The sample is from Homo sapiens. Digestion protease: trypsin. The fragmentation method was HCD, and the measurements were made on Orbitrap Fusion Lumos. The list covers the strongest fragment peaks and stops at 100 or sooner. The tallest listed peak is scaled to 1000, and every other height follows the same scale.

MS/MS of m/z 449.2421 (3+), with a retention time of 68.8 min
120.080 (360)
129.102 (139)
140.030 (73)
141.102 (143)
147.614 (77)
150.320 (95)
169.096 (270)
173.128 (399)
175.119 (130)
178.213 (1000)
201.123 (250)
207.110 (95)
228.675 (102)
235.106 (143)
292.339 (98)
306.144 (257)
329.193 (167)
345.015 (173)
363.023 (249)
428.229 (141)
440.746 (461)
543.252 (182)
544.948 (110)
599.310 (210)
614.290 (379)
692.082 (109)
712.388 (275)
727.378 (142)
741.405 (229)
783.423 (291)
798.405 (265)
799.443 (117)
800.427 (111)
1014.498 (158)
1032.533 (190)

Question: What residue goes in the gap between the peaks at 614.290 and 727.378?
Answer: The interval measures 113.088 and matches leucine or isoleucine (L/I), residue mass 113.084.

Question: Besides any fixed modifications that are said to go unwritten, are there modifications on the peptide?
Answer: No, none.

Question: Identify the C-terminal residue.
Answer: K (lysine).

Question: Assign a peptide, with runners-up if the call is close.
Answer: LSLSFALADGSHK (prob. 99%)

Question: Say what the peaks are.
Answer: {"173.128": "a(2)", "614.290": "y(6)", "120.080": "F immonium", "798.405": "y(8)", "306.144": "internal-SFA", "201.123": "b(2)", "543.252": "y(5)", "1014.498": "y(10)-H2O", "727.378": "y(7)", "428.229": "y(4)", "129.102": "y(1)-H2O"}

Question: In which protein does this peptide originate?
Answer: 2',5'-phosphodiesterase 12 (PDE12, Q6L8Q7), residues 49 to 61.

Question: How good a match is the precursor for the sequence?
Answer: With a calculated m/z of 449.2419, the error comes to +0.5 ppm.

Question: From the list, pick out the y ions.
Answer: y4, y5, y6, y7 and y8.